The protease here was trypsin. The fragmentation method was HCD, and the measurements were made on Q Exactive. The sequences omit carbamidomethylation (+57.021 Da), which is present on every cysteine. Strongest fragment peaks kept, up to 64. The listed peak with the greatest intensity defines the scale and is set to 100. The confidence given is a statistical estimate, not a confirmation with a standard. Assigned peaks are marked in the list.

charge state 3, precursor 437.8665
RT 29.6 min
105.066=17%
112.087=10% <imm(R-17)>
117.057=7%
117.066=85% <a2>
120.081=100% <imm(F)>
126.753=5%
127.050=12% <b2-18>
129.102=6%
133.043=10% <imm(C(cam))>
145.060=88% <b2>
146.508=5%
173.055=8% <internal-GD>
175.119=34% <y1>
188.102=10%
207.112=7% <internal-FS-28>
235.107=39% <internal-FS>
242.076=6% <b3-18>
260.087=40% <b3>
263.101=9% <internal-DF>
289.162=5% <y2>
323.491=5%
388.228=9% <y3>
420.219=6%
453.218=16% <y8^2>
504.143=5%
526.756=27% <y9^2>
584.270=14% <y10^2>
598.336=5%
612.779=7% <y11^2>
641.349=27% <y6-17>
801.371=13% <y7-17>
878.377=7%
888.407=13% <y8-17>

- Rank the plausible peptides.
  SGDFSCGGRVNR 0.99